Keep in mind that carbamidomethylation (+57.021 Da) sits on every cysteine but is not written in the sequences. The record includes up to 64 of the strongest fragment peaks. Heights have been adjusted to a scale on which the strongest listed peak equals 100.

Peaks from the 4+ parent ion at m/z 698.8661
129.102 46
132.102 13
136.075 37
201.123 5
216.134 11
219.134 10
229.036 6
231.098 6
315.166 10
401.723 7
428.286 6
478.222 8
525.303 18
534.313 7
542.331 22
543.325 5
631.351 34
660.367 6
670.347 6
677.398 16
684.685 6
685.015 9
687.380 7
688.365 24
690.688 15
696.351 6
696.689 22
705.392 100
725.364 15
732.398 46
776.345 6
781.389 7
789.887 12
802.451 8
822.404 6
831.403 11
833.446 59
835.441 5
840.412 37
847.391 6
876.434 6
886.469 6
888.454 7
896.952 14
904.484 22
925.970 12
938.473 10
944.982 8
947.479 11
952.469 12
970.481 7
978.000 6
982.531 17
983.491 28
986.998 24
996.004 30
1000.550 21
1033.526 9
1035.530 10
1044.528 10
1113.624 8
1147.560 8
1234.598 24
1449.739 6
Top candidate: KVTVNYPPTITESKSNEATTGRQASL [very strong, 99%]
Theoretical neutral mass: 2791.4352 Da; Cleavages seen: 18 of 25; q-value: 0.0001
Explained peaks:
ion	m/z
y1	132.102
y2	219.134
y6	631.351
y7	732.398
y8	833.446
y9	904.484
y10	1033.526
y11	1147.560
y12	1234.598
y14(2+)	725.364
y15(2+)	789.887
y16(2+)	840.412
y17(2+)	896.952
y18(2+)	947.479
y19(2+)	996.004
y20(2+)	1044.528
y20(3+)	696.689
b4	428.286
b5	542.331
b6	705.392
b7	802.451
b7(2+)	401.723
b9	1000.550
b10	1113.624
b17(2+)	944.982
y2-H2O	201.123
y9-H2O	886.469
y16-H2O(2+)	831.403
y18-H2O(2+)	938.473
y19-H2O(2+)	986.998
y20-H2O(2+)	1035.530
b5-NH3	525.303
b6-H2O	687.380
b6-NH3	688.365
b9-H2O	982.531
a6	677.398
int(SK)	216.134
int(TE)	231.098
int(TVN)	315.166
imm(Y)	136.075

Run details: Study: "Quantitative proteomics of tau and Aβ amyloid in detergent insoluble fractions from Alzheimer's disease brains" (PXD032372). The sample analysed here came from Homo sapiens. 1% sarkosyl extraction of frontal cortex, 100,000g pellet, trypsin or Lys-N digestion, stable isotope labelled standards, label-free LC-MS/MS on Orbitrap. Sample conditions: material: frontal cortex; clinical group: Alzheimer's disease. The protease used was Lys-N. Instrument used: Orbitrap Eclipse. Fragmentation used: HCD.